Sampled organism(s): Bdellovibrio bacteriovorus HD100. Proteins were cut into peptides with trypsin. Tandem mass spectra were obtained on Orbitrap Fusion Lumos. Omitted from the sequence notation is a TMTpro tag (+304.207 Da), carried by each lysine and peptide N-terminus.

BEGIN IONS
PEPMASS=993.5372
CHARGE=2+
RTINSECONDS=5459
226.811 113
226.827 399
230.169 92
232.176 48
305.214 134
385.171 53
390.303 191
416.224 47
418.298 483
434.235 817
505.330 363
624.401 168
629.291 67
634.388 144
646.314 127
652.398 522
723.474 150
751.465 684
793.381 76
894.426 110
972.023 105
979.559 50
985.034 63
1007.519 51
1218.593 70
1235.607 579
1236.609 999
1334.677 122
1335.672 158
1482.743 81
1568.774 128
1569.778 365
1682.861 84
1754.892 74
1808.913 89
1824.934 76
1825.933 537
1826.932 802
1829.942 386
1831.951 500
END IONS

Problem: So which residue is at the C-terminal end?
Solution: It is arginine (R).

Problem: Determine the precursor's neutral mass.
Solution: 1985.060 Da = 2 × (m/z − 1.00728).

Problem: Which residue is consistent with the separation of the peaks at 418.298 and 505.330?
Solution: That is a gap of 87.032, so it matches serine (S) (residue mass 87.032).

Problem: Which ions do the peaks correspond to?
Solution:
- 434.235: y4
- 646.314: y6
- 793.381: y7
- 894.426: y8
- 1007.519: y9
- 1235.607: y11
- 1334.677: y12
- 1568.774: y14
- 418.298: b1
- 505.330: b2
- 652.398: b3
- 751.465: b4
- 979.559: b6
- 416.224: y4-H2O
- 629.291: y6-NH3
- 634.388: b3-H2O
- 390.303: a1
- 624.401: a3
- 723.474: a4
- 385.171: PDAT internal
- 305.214: whole tag
- 1335.672: y12 isotope

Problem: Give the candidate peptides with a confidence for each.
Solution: LSFVPMITFPDATSR
Posterior probability: 0.99